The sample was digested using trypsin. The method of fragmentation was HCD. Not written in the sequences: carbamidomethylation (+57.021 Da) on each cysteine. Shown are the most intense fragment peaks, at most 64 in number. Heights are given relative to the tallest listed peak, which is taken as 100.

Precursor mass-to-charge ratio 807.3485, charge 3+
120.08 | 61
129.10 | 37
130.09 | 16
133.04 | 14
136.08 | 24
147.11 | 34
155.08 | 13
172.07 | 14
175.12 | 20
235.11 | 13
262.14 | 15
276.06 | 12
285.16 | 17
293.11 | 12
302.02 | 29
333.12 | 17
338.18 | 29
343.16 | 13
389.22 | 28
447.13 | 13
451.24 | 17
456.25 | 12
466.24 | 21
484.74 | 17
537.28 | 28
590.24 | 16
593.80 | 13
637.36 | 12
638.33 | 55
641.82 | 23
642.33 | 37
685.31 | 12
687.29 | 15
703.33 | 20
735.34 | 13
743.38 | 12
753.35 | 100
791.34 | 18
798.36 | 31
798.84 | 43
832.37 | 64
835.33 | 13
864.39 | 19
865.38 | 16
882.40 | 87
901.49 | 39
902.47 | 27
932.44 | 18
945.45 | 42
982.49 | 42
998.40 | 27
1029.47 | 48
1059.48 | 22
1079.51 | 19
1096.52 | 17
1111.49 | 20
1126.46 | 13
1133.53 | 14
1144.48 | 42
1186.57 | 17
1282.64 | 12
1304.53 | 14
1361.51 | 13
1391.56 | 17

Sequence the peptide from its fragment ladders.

The precursor appears at m/z 807.3485 with charge 3+; its neutral mass is 2419.024 Da.

y series, read from the C-terminus, beginning at water plus a proton (19.018):
y1 175.12: +156.10 = R
y2 338.18: +163.06 = Y
y3 466.24: +128.06 = Q
y4 537.28: +71.04 = A
y5 638.33: +101.05 = T
y6 753.35: +115.02 = D
y7 882.40: +129.05 = E
y8 1029.47: +147.07 = F
y9 1144.48: +115.01 = D
Whole peptide (MH+) minus the last y ion: 1275.55 = an open gap

Start at 1.007 (a proton) and follow the b series from the N-terminus:
b? 590.24: +589.23 = an open gap
b? 703.33: +113.09 = L/I
b? 832.37: +129.04 = E
b? 945.45: +113.08 = L/I
b? 1059.48: +114.03 = N
b? 1391.56: +332.08 = an open gap

Between the cleavages of b 1059.48 and y 1144.48, by the precursor mass: 217.08 = an open gap

Sequence with mass gaps: <589.23>LELN<217.08>DFEDTAQYR. Mass does not tell L from I, so L stands for either.

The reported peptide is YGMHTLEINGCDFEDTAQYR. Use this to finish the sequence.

589.23 = YGMHT (calculated 589.232)
217.08 = GC[+57.0215] (calculated 217.052)
Calculated mass 2419.021 Da; observed 2419.024 Da.

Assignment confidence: very strong, 99%
Assigned peaks: 175.12 [y1]; 338.18 [y2]; 466.24 [y3]; 537.28 [y4]; 638.33 [y5]; 753.35 [y6]; 882.40 [y7]; 1029.47 [y8]; 1144.48 [y9]; 1304.53 [y10]; 590.24 [b5]; 703.33 [b6]; 832.37 [b7]; 945.45 [b8]; 1059.48 [b9]; 1391.56 [b12]; 735.34 [y6-H2O]; 864.39 [y7-H2O]; 865.38 [y7-NH3]; 1126.46 [y9-H2O]; 685.31 [b6-H2O]; 343.16 [b6-H2O(2+)]; 687.29 [b12-H2O(2+)]; 172.07 [internal NG]; 276.06 [internal CD]; 285.16 [internal ING]; 447.13 [internal NGCD]; 120.08 [immonium F]; 133.04 [immonium C(cam)]; 136.08 [immonium Y]